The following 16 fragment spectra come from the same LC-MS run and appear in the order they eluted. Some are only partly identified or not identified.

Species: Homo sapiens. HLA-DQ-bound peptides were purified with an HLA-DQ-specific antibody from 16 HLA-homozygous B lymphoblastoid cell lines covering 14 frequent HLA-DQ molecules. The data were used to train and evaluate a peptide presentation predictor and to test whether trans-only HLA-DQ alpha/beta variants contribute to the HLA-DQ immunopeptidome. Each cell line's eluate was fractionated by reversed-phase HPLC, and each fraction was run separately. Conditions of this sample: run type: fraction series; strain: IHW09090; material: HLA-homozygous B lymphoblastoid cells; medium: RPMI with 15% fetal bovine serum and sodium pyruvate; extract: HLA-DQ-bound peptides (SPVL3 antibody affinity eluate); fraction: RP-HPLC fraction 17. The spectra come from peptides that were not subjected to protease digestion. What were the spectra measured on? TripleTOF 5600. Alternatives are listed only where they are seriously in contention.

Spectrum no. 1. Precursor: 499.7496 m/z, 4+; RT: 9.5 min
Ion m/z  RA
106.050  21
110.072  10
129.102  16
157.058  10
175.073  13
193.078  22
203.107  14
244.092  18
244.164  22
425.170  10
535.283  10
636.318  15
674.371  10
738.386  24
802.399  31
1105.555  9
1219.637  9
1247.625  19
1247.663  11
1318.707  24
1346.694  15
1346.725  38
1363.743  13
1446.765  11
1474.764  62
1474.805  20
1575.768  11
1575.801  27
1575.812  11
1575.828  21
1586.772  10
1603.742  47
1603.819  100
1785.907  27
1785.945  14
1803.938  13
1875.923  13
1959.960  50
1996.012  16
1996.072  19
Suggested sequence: GPHRSTPESRAAVQELSSS
Estimated confidence: 0.90
Other candidates: none
Modifications: none
Calculated monoisotopic mass: 1994.9770 Da
Species: Homo sapiens
Fragment annotation: 106.050 y1 | 535.283 b5 | 636.318 b6 | 1105.555 b10 | 1247.625 b12 | 1346.694 b13 | 1474.764 b14 | 1603.819 b15 | 802.399 b15(2+) | 1803.938 b17 | 175.073 y2-H2O | 1586.772 b15-NH3 | 1785.907 b17-H2O | 1219.637 a12 | 1318.707 a13 | 1446.765 a14 | 1575.801 a15 | 110.072 immonium H

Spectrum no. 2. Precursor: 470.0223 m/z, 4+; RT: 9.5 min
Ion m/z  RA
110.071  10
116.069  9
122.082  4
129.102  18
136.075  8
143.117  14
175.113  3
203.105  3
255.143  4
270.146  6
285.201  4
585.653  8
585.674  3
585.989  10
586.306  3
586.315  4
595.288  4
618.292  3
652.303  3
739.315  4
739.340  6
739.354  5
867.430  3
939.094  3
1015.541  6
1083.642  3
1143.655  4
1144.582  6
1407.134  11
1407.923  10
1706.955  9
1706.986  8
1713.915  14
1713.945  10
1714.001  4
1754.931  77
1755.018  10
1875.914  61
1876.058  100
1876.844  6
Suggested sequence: AVKGIGSGKVLKSGPQDHV
Estimated confidence: 0.90
Other candidates: none
Modifications: none
Calculated monoisotopic mass: 1876.0530 Da
Species: Homo sapiens
Fragment annotation: 255.143 y2 | 595.288 y5 | 652.303 y6 | 739.340 y7 | 867.430 y8 | 1706.955 y17 | 143.117 a2 | 110.071 immonium H

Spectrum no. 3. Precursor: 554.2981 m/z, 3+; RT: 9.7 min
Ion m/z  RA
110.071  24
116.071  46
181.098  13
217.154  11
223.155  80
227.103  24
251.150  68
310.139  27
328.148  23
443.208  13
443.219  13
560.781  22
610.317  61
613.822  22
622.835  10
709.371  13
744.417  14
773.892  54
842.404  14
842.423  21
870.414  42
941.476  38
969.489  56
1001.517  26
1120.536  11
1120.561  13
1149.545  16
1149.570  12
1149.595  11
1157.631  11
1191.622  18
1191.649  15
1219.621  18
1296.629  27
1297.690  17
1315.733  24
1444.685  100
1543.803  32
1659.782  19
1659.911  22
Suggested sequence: IHRTVHAGEVGSAEVV
Estimated confidence: 0.90
Other candidates: none
Modifications: none
Calculated monoisotopic mass: 1659.8693 Da
Species: Homo sapiens
Fragment annotation: 217.154 y2 | 251.150 b2 | 744.417 b6 | 1001.517 b9 | 1157.631 b11 | 622.835 b12(2+) | 1543.803 b15 | 613.822 b12-H2O(2+) | 1297.690 b13-H2O | 223.155 a2 | 110.071 immonium H

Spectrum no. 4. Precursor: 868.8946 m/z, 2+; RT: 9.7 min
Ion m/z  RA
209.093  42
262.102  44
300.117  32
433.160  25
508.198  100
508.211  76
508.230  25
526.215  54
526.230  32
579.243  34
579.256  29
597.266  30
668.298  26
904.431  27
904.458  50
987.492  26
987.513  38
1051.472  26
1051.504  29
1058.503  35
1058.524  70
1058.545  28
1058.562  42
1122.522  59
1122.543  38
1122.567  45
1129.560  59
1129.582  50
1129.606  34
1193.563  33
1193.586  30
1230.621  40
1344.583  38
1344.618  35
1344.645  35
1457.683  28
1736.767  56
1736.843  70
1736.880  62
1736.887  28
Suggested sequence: EPTDTAAM[Oxidation]ARTSNLNE
Estimated confidence: 0.90
Other candidates: none
Modifications: oxidation on M8
Calculated monoisotopic mass: 1735.7683 Da
Species: Homo sapiens
Fragment annotation: 262.102 y2 | 904.458 y8 | 1051.472 y9 | 1122.522 y10 | 1193.563 y11 | 987.492 y9-CH4SO | 1058.524 y10-CH4SO | 1129.560 y11-CH4SO | 209.093 b2-H2O | 526.215 b5-H2O | 668.298 b7-H2O | 1344.583 b13-H2O | 1457.683 b14-H2O | 1736.767 prec

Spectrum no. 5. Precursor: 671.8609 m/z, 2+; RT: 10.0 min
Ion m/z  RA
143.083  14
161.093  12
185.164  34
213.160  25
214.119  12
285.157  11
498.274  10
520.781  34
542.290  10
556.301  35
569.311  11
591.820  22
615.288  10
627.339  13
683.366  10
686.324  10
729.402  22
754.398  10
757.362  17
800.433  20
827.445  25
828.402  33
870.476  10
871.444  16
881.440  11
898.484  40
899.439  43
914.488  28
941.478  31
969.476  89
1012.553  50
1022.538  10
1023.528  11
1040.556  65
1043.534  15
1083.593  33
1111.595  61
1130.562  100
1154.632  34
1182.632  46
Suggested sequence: LVSENAGRAAAAAAA
Estimated confidence: 0.99
Other candidates: none
Modifications: none
Calculated monoisotopic mass: 1341.7001 Da
Species: Homo sapiens
Fragment annotation: 161.093 y2 | 729.402 y9 | 914.488 y11 | 1043.534 y12 | 1130.562 y13 | 213.160 b2 | 827.445 b8 | 898.484 b9 | 1040.556 b11 | 520.781 b11(2+) | 1111.595 b12 | 556.301 b12(2+) | 1182.632 b13 | 591.820 b13(2+) | 627.339 b14(2+) | 143.083 y2-H2O | 214.119 y3-H2O | 285.157 y4-H2O | 1022.538 b11-H2O | 1023.528 b11-NH3 | 185.164 a2 | 1083.593 a12 | 1154.632 a13

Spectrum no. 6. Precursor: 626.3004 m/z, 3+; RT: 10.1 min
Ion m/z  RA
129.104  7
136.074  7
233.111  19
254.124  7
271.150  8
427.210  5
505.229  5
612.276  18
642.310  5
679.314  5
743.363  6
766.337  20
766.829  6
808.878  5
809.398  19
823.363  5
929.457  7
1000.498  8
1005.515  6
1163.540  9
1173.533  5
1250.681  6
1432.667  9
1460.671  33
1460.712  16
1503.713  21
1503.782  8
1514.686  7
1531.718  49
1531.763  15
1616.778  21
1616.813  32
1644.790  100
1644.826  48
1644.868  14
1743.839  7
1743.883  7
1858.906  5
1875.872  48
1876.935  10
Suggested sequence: NRPEDYQGGRTGEAIVD
Estimated confidence: 0.90
Other candidates: none
Modifications: none
Calculated monoisotopic mass: 1875.8711 Da
Species: Homo sapiens
Fragment annotation: 233.111 y2 | 271.150 b2 | 612.276 b5 | 1173.533 b10 | 1460.671 b13 | 1531.718 b14 | 766.337 b14(2+) | 1644.790 b15 | 1743.839 b16 | 254.124 b2-NH3 | 1514.686 b14-NH3 | 1616.778 a15 | 136.074 immonium Y

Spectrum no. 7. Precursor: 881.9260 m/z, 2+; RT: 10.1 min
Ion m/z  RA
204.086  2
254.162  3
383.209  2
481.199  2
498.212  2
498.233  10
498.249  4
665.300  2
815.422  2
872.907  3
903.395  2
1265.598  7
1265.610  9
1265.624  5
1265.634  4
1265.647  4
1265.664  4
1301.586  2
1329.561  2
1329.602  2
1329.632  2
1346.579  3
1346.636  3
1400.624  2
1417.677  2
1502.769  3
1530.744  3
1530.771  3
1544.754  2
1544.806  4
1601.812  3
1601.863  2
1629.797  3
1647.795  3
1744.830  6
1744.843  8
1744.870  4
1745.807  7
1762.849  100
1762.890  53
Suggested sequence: RPEDYQGGRTGEAIVD
Estimated confidence: 0.90
Other candidates: none
Modifications: none
Calculated monoisotopic mass: 1761.8282 Da
Species: Homo sapiens
Fragment annotation: 1265.610 y12 | 254.162 b2 | 383.209 b3 | 498.233 b4 | 903.395 b8 | 1530.744 b14 | 1629.797 b15 | 481.199 b4-NH3 | 1329.602 b12-NH3 | 665.300 b12-NH3(2+) | 1400.624 b13-NH3 | 1601.812 a15 | 872.907 prec-H2O(2+) | 1762.849 prec

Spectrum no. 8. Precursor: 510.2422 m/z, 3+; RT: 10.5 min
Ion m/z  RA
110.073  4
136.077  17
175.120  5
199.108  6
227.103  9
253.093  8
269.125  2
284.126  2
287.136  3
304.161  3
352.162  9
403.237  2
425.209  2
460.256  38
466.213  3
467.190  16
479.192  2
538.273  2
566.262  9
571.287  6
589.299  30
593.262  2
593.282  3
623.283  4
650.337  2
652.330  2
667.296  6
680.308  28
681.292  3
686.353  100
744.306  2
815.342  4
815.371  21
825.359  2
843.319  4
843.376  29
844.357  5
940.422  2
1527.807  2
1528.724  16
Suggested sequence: DVHDVGGYPEGVER
Estimated confidence: 0.99
Other candidates: none
Modifications: none
Calculated monoisotopic mass: 1527.6954 Da
Species: Homo sapiens
Fragment annotation: 175.120 y1 | 304.161 y2 | 403.237 y3 | 460.256 y4 | 589.299 y5 | 686.353 y6 | 425.209 y7(2+) | 352.162 b3 | 467.190 b4 | 566.262 b5 | 623.283 b6 | 680.308 b7 | 843.376 b8 | 940.422 b9 | 287.136 y2-NH3 | 571.287 y5-H2O | 825.359 b8-H2O | 815.371 a8 | 1528.724 prec | 199.108 internal PE-CO | 227.103 internal PE | 253.093 internal HD | 284.126 internal PEG | 110.073 immonium H | 136.077 immonium Y

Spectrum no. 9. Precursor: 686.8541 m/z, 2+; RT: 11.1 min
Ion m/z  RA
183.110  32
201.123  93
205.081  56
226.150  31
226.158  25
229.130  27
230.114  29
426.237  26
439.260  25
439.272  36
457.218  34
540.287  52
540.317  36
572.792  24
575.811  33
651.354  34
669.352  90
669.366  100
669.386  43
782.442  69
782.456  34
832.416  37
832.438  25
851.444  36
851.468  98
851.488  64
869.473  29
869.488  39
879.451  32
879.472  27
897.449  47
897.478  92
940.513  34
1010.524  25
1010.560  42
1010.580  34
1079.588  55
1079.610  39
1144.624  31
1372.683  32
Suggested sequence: EVPKGGVTEISAAD
Estimated confidence: 0.90
Other candidates: none
Modifications: none
Calculated monoisotopic mass: 1371.6882 Da
Species: Homo sapiens
Fragment annotation: 205.081 y2 | 572.792 y12(2+) | 897.478 b9 | 1010.560 b10 | 879.451 b9-H2O | 1079.588 b11-H2O | 540.287 b11-H2O(2+) | 575.811 b12-H2O(2+) | 201.123 a2 | 869.473 a9 | 230.114 internal SAA | 540.317 internal PKGGVT

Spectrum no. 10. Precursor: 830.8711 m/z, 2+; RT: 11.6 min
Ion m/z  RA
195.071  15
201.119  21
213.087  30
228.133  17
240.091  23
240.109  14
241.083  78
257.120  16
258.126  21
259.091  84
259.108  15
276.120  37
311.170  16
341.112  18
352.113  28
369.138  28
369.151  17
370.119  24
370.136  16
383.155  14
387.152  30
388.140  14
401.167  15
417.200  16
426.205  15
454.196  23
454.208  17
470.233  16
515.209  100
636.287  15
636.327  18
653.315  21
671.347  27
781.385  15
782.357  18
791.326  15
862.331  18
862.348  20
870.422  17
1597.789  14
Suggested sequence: TVQDNLGAAGAEEEQE
Estimated confidence: 0.90
Other candidates: none
Modifications: none
Calculated monoisotopic mass: 1659.7224 Da
Species: Homo sapiens
Fragment annotation: 276.120 y2 | 862.348 y8 | 671.347 b6 | 870.422 b9 | 259.091 y2-NH3 | 387.152 y3-H2O | 388.140 y3-NH3 | 311.170 b3-H2O | 426.205 b4-H2O | 653.315 b6-H2O | 781.385 b8-H2O | 782.357 b8-NH3

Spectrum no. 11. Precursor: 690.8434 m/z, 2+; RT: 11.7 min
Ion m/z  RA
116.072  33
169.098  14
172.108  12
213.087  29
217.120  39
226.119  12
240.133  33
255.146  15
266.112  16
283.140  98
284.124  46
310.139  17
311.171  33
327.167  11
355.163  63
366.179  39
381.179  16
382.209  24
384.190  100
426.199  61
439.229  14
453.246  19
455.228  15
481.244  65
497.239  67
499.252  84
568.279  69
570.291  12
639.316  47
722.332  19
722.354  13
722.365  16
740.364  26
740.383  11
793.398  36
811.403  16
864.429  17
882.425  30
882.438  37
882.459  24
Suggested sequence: DPAAAAAATAAPGQTP
Estimated confidence: 0.99
Other candidates: none
Modifications: none
Calculated monoisotopic mass: 1379.6681 Da
Species: Homo sapiens
Fragment annotation: 116.072 y1 | 217.120 y2 | 499.252 y5 | 570.291 y6 | 213.087 b2 | 284.124 b3 | 355.163 b4 | 426.199 b5 | 497.239 b6 | 568.279 b7 | 639.316 b8 | 740.364 b9 | 811.403 b10 | 882.438 b11 | 327.167 y3-H2O | 384.190 y4-H2O | 481.244 y5-H2O | 266.112 b3-H2O | 722.354 b9-H2O | 793.398 b10-H2O | 864.429 b11-H2O | 169.098 internal PA | 226.119 internal APG | 283.140 internal PGQ | 311.171 internal PAAA | 382.209 internal PAAAA | 453.246 internal PAAAAA

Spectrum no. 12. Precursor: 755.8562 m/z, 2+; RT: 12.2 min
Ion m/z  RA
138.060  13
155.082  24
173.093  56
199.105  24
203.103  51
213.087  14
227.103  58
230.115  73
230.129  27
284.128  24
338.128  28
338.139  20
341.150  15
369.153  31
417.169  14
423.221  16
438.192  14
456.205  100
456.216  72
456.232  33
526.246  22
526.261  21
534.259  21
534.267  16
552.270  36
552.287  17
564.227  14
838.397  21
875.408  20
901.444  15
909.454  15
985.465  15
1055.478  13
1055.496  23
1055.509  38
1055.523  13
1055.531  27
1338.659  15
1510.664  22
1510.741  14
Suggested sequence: EPELTSAGAAQPEGPG
Estimated confidence: 0.90
Other candidates: none
Modifications: none
Calculated monoisotopic mass: 1509.6947 Da
Species: Homo sapiens
Fragment annotation: 173.093 y2 | 230.115 y3 | 456.205 y5 | 227.103 b2 | 1055.496 b11 | 155.082 y2-H2O | 341.150 y4-H2O | 438.192 y5-H2O | 338.139 b3-H2O | 552.270 b5-H2O | 838.397 b9-H2O | 199.105 a2

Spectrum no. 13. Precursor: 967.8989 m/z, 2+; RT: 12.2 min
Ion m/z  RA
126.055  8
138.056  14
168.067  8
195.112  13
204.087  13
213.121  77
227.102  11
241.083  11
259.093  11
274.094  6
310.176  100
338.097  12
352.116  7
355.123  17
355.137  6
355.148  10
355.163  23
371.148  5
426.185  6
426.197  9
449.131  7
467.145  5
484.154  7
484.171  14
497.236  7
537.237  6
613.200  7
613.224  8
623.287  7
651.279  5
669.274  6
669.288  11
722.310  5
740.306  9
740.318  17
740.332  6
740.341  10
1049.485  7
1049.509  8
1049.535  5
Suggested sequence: [Gln->pyro-Glu]-QNEEESGEPEQAAGDAPPP
Estimated confidence: 0.90
Other candidates: none
Modifications: cyclisation to pyroglutamate on the N-terminus
Calculated monoisotopic mass: 1933.7814 Da
Species: Homo sapiens
Fragment annotation: 213.121 y2 | 310.176 y3 | 1049.485 y11 | 355.123 b3 | 484.171 b4 | 613.200 b5 | 195.112 y2-H2O | 338.097 b3-NH3 | 467.145 b4-NH3 | 227.102 internal EP | 241.083 internal EE-H2O | 259.093 internal EE | 426.197 internal PEQA | 497.236 internal PEQAA

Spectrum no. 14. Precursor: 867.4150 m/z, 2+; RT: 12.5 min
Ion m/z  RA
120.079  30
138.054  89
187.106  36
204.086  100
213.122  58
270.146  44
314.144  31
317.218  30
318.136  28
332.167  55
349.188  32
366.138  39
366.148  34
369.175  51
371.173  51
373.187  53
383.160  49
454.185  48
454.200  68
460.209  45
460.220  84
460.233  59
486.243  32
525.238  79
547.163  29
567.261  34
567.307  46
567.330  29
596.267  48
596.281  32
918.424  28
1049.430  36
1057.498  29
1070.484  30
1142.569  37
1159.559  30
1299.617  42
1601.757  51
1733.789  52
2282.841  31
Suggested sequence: SPFQPQTTGGSAASVNAN
Estimated confidence: 0.90
Other candidates: none
Modifications: none
Calculated monoisotopic mass: 1732.8016 Da
Species: Homo sapiens
Fragment annotation: 318.136 y3 | 332.167 b3 | 460.220 b4 | 1159.559 b12 | 1601.757 b17 | 314.144 b3-H2O | 1070.484 b11-H2O | 1299.617 b14-H2O | 373.187 internal PFQ | 120.079 immonium F

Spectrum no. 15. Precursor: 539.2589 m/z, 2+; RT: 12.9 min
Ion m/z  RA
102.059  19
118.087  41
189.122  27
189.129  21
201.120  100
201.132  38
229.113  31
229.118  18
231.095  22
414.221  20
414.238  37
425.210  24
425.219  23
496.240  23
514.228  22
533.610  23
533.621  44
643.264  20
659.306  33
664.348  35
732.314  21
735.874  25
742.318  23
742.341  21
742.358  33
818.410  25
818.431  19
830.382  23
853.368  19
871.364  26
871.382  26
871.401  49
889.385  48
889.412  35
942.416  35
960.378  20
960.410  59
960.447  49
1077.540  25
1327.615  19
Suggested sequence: DLGGSSAATEAV
Estimated confidence: 0.60
Other candidates: AKSQEDTEAV [0.25]
Fragment annotation for the leading candidate: 118.087 y1 | 189.122 y2 | 229.118 b2 | 659.306 b8 | 889.385 b10 | 960.410 b11 | 742.341 b9-H2O | 871.382 b10-H2O | 942.416 b11-H2O | 201.120 a2

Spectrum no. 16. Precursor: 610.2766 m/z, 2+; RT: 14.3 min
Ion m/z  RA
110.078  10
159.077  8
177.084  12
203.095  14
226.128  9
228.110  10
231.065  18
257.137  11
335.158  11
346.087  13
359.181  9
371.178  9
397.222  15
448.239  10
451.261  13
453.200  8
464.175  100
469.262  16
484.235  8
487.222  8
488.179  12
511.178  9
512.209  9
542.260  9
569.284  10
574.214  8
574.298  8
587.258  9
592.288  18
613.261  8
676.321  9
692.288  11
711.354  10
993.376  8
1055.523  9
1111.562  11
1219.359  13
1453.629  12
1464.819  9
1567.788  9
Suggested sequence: DDDAAQGVISASA
Estimated confidence: 0.90
Other candidates: none
Modifications: none
Calculated monoisotopic mass: 1218.5364 Da
Species: Homo sapiens
Fragment annotation: 177.084 y2 | 335.158 y4 | 448.239 y5 | 231.065 b2 | 346.087 b3 | 159.077 y2-H2O